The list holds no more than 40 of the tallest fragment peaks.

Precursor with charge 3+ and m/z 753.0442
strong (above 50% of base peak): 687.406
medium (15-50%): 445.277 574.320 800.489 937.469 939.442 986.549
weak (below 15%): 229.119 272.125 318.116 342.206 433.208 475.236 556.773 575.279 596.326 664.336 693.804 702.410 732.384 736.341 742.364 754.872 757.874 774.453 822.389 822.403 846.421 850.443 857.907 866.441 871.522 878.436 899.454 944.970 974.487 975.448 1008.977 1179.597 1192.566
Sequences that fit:
#1 GAIE(me)VQHEDFMDAILEVQAK (20%)
#2 GAIEVQHE(me)DFMDAILEVQAK (15%)
Positional isomers that this scan does not fully resolve.
What each peak is (top candidate):
| m/z | ion |
|---|---|
| 687.41 | y6 |
| 574.32 | y5 |
| 800.49 | y7 |
| 445.28 | y4 |
| 986.55 | y9 |
| 693.80 | b12++ |
| 871.52 | y8 |
| 754.87 | y13++ |
| 850.44 | a8 |
| 229.12 | int. EV |
| 975.45 | b9-H2O |
| 878.44 | b8 |

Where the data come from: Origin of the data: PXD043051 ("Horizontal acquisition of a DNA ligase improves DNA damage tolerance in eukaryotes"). Derived from Adineta vaga. Sample conditions: material: whole animal soluble protein extract. enzyme=trypsin. What were the spectra measured on? timsTOF Pro.